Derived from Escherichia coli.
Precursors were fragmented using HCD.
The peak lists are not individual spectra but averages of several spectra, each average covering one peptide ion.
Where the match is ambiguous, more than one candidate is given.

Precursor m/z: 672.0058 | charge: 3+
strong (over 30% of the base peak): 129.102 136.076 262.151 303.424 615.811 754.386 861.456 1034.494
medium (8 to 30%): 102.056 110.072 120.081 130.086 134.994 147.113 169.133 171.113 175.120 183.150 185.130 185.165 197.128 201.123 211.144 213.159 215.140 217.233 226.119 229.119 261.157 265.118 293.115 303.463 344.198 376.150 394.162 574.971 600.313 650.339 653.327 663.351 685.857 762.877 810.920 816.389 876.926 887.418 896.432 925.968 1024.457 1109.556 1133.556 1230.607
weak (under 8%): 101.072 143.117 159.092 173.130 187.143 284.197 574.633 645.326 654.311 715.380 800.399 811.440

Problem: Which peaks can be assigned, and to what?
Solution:
175.120  y1
262.151  y2
653.327  y5
816.389  y6
650.339  y10²⁺
685.857  y11²⁺
754.386  y12²⁺
810.920  y13²⁺
861.456  y14²⁺
574.633  y14³⁺
925.968  y15²⁺
293.115  b2
394.162  b3
762.877  b12²⁺
876.926  b14²⁺
376.150  b3-H2O
265.118  a2
185.165  internal-VL-CO
187.143  internal-TL-CO
197.128  internal-TL-H2O
201.123  internal-ID-CO
213.159  internal-VL
215.140  internal-TL
229.119  internal-ID
102.056  imm(E)
110.072  imm(H)
136.076  imm(Y)
574.971  y14³⁺ 13C

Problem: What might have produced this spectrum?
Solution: YETLHADRVLYYIDSR
Confidence in the match: firm, 99%